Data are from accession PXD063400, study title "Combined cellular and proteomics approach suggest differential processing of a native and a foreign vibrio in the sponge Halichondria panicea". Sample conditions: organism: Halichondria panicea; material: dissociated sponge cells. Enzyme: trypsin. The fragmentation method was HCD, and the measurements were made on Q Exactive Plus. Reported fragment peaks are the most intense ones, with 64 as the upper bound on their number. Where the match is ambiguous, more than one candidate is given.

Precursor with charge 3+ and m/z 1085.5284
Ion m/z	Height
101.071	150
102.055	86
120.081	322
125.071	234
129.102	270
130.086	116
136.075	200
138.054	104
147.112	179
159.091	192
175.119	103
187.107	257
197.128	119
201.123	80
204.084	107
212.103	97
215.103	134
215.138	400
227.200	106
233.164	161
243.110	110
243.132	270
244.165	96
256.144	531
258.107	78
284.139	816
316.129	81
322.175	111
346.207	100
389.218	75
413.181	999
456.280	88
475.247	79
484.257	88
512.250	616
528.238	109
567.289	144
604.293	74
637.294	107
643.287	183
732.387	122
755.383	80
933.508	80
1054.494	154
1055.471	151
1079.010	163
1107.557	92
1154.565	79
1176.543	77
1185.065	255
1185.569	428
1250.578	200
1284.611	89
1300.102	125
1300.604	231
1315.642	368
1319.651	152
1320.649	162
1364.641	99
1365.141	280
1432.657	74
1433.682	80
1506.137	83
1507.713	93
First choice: ELPWEVMPDLFFYRDPEEVEKEEQAK isolated at M+1 [highly likely]
PTMs: none
Calculated monoisotopic mass: 3252.5325 Da
Explained intensity: 58%
Backbone bonds with an ion: 12 of 25
Order taken from the database: E1-L2, P3-W4, P8-D9, L10-D15, P16-E20, Q24-A25
Matched peaks: 101.07 immonium Q; 102.06 a1; 120.08 immonium F; 129.10 y1-H2O; 130.09 y1-NH3; 136.08 immonium Y; 147.11 y1; 159.09 immonium W; 201.12 y2-NH3; 215.14 a2; 243.13 b2; 322.18 b3-H2O; 346.21 y3; 413.18 int(PWE); 475.25 y4; 512.25 int(PWEV); 604.29 y5; 637.29 b5-H2O; 643.29 int(PWEVM); 732.39 y6; 1079.01 y17++; 1176.54 y19-NH3++; 1185.07 y19++; 1185.57 y19++ isotope; 1250.58 y20++; 1300.10 y21++; 1300.60 y21++ isotope; 1315.64 y11; 1364.64 y22++; 1365.14 y22++ isotope